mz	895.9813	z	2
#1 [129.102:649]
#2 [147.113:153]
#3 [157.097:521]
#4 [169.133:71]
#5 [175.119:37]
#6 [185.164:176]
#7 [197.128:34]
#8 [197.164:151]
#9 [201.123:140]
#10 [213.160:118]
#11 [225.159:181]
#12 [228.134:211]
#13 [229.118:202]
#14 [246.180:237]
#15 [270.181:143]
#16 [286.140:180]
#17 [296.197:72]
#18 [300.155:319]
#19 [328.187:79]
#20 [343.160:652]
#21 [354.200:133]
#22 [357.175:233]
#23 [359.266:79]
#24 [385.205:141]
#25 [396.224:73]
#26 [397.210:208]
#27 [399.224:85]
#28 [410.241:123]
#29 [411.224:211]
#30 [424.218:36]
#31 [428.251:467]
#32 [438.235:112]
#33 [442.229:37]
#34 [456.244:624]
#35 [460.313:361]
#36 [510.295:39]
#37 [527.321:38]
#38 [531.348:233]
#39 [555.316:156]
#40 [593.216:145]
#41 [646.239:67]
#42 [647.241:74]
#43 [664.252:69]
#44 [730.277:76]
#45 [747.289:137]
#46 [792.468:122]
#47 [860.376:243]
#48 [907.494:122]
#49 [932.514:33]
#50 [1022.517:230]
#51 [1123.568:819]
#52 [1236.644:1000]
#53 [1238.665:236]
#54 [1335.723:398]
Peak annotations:
147.113: y_1+
246.180: y_2+
359.266: y_3+
460.313: y_4+
531.348: y_5+
792.468: y_7+
907.494: y_8+
1022.517: y_9+
1123.568: y_10+
1236.644: y_11+
1335.723: y_12+
157.097: b_2+
228.134: b_3+
343.160: b_4+
456.244: b_5+
555.316: b_6+
438.235: b_5-H2O+
129.102: a_2+
428.251: a_5+
527.321: a_6+
185.164: LV-CO internal
201.123: DL-CO internal
213.160: LV internal
229.118: DL internal
286.140: VAD internal
300.155: ADL internal
328.187: DLV internal
399.224: VADL internal
Sequence: GVADLVITDDNFATIVK [firm, 99%]
Mods: none
Theoretical neutral mass: 1789.9462 Da
Precursor mass error: +1.0 ppm
Backbone bonds with an ion: 14 of 16
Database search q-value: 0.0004
Protein match: Calcium motive p-type ATPase (LMXM_34_2080, E9B686)
Taxon: Leishmania mexicana
Neutral mass: 1789.948 Da

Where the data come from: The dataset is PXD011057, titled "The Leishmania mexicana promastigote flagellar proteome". Sample from Leishmania mexicana MHOM/GT/2001/U1103. Recorded for this sample: run type: fraction series; time: promastigote stage; material: deflagellated cell bodies; extract: detergent-soluble (1% octylglucoside supernatant); fraction: gel slice 3. Protein digestion was performed with trypsin. The data come from Q Exactive.